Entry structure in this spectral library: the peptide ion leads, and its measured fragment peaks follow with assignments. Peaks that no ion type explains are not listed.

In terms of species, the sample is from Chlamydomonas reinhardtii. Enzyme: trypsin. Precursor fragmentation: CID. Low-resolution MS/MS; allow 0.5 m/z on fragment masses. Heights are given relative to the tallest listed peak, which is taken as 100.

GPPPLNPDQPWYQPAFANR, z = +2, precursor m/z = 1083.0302
[558.29, 4] [b6-H2O]
[559.36, 10] [b6-NH3]
[576.29, 8] [b6]
[675.36, 24] [y6]
[676.32, 5] [y6 13C]
[788.43, 12] [b8]
[803.47, 13] [y7]
[898.40, 4] [b9-H2O]
[899.44, 10] [b9-NH3]
[916.49, 10] [b9]
[917.50, 4] [b9 13C]
[966.57, 9] [y8]
[1006.27, 100] [y17++]
[1054.72, 10] [y18++]
[1249.66, 53] [y10]
[1250.67, 26] [y10 13C]
[1360.73, 12] [y11-NH3]
[1361.72, 5] [y11-NH3 13C]
[1362.65, 9] [b12]
[1377.73, 32] [y11]
[1378.78, 14] [y11 13C]
[1473.65, 4] [b13-NH3]
[1490.75, 16] [b13]
[1491.74, 7] [b13 13C]
[1589.77, 74] [y13]
[1590.77, 38] [y13 13C]
[1703.89, 11] [y14]
[1704.79, 6] [y14 13C]
[1914.02, 9] [y16]
[1914.97, 6] [y16 13C]
P(correct): 98%

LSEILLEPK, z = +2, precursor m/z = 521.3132
[201.20, 13] [b2]
[244.30, 31] [y2]
[330.31, 20] [b3]
[373.33, 72] [y3]
[374.29, 12] [y3 13C]
[443.36, 29] [b4]
[486.38, 66] [y4]
[487.47, 16] [y4 13C]
[512.56, 100] [p-H2O++]
[528.35, 35] [a5]
[538.37, 18] [b5-H2O]
[556.34, 34] [b5]
[557.33, 11] [b5 13C]
[599.40, 84] [y5]
[600.38, 23] [y5 13C]
[651.35, 26] [b6-H2O]
[652.39, 8] [b6-H2O 13C]
[669.37, 62] [b6]
[670.42, 21] [b6 13C]
[712.44, 47] [y6]
[713.39, 16] [y6 13C]
[780.45, 7] [b7-H2O]
[798.41, 31] [b7]
[799.38, 12] [b7 13C]
[841.50, 75] [y7]
[842.43, 31] [y7 13C]
[928.49, 24] [y8]
[929.49, 11] [y8 13C]
P(correct): 99%

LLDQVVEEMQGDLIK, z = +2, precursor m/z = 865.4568
[342.33, 5] [b3]
[373.44, 5] [y3]
[442.38, 4] [a4]
[488.49, 8] [y4]
[541.53, 7] [a5]
[545.55, 31] [y5]
[546.57, 9] [y5 13C]
[551.53, 4] [b5-H2O]
[552.50, 9] [b5-NH3]
[553.48, 4] [b5-NH3 13C]
[569.50, 22] [b5]
[570.50, 7] [b5 13C]
[650.51, 3] [b6-H2O]
[651.49, 6] [b6-NH3]
[656.52, 8] [y6-NH3]
[668.55, 21] [b6]
[669.59, 7] [b6 13C]
[673.60, 26] [y6]
[674.57, 9] [y6 13C]
[797.60, 14] [b7]
[798.56, 8] [b7 13C]
[804.59, 30] [y7]
[805.59, 13] [y7 13C]
[915.59, 4] [y8-H2O]
[926.60, 14] [b8]
[927.61, 8] [b8 13C]
[933.59, 37] [y8]
[934.60, 20] [y8 13C]
[1044.67, 7] [y9-H2O]
[1057.60, 15] [b9]
[1058.63, 10] [b9 13C]
[1062.65, 84] [y9]
[1063.61, 44] [y9 13C]
[1143.71, 5] [y10-H2O]
[1161.71, 100] [y10]
[1162.63, 63] [y10 13C]
[1185.67, 16] [b10]
[1186.61, 13] [b10 13C]
[1242.66, 8] [b11]
[1243.64, 7] [b11 13C]
[1260.71, 19] [y11]
[1261.71, 13] [y11 13C]
[1357.68, 9] [b12]
[1358.68, 8] [b12 13C]
[1388.78, 4] [y12]
[1389.69, 4] [y12 13C]
[1470.76, 8] [b13]
[1471.74, 8] [b13 13C]
[1503.81, 9] [y13]
[1504.76, 8] [y13 13C]
[1583.83, 14] [b14]
P(correct): 99%

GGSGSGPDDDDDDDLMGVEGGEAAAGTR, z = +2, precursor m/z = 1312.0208
[475.21, 6] [y5]
[546.26, 15] [y6]
[732.30, 10] [y8]
[771.49, 6] [y9-H2O]
[789.36, 52] [y9]
[790.32, 16] [y9 13C]
[845.32, 8] [b10]
[900.48, 10] [y10-H2O]
[918.44, 93] [y10]
[919.42, 45] [y10 13C]
[960.26, 9] [b11]
[961.32, 6] [b11 13C]
[1017.45, 17] [y11]
[1018.56, 10] [y11 13C]
[1057.63, 7] [y12-NH3]
[1074.56, 100] [y12]
[1075.49, 56] [y12 13C]
[1111.17, 19] [y22++]
[1139.77, 24] [y23++]
[1190.47, 12] [b13]
[1191.47, 7] [b13 13C]
[1205.58, 47] [y13]
[1206.55, 28] [y13 13C]
[1283.77, 48] [y27++]
[1287.44, 12] [b14-H2O]
[1318.66, 11] [y14]
[1319.64, 6] [y14 13C]
[1400.49, 14] [b15-H2O]
[1401.56, 6] [b15-H2O 13C]
[1418.55, 9] [b15]
[1419.53, 5] [b15 13C]
[1433.69, 31] [y15]
[1434.69, 16] [y15 13C]
[1531.53, 22] [b16-H2O]
[1532.42, 14] [b16-H2O 13C]
[1548.74, 17] [y16]
[1549.59, 34] [b16]
[1550.61, 14] [b16 13C]
[1588.52, 6] [b17-H2O]
[1663.82, 25] [y17]
[1664.79, 10] [y17 13C]
[1687.63, 28] [b18-H2O]
[1688.54, 18] [b18-H2O 13C]
[1705.64, 19] [b18]
[1706.63, 12] [b18 13C]
[1778.70, 12] [y18]
[1779.75, 14] [y18 13C]
[1816.68, 12] [b19-H2O]
[1817.73, 7] [b19-H2O 13C]
[1834.55, 16] [b19]
[1835.59, 8] [b19 13C]
[1893.84, 15] [y19]
[1894.83, 12] [y19 13C]
P(correct): 99%